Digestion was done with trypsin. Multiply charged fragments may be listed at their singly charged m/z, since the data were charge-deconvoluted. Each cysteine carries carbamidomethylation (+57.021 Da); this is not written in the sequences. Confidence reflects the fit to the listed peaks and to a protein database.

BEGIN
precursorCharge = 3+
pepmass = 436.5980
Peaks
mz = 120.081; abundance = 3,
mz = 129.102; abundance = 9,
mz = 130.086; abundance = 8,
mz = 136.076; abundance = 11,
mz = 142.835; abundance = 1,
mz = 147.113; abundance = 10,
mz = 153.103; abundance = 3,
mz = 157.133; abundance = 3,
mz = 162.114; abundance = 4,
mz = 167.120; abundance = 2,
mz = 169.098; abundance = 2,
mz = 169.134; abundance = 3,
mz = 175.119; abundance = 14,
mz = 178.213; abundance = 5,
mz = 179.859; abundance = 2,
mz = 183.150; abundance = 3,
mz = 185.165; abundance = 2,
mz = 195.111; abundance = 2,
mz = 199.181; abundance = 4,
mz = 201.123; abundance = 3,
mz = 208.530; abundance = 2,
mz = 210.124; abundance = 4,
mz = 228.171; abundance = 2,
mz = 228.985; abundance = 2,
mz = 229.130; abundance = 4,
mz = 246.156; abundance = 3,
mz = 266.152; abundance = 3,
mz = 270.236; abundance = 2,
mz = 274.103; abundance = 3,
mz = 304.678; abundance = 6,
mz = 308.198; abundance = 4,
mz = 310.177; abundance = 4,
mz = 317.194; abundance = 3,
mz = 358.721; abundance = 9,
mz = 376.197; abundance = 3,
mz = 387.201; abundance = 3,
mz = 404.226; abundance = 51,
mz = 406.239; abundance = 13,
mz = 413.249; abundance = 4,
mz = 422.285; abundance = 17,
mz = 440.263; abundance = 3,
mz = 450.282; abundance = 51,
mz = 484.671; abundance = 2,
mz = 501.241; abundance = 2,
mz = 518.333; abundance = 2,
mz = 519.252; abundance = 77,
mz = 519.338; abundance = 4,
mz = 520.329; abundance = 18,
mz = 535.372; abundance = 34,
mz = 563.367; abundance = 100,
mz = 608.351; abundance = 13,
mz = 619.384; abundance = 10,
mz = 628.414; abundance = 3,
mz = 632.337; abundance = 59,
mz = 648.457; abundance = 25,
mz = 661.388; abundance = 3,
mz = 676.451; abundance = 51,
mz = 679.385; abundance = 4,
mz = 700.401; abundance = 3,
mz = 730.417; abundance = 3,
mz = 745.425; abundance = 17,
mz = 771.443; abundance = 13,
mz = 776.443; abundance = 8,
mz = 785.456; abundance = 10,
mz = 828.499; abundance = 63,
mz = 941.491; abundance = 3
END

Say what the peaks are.
y1 +R (175.119); y2 +A (246.156); y3 +A (317.194); y4 +S (404.226); y5 +D (519.252); y6 +L (632.337); y7 +L (745.425); b4 (450.282); b5 +I (563.367); b6 +L (676.451); y2-17 (229.130); y4-17 (387.201); y5-18 (501.241); a4 (422.285); a5 (535.372); a6 (648.457); PP-28 internal (167.120); PP internal (195.111); DSA internal (274.103)

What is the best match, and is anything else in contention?
RPPVILLDSAAR
ID confidence: high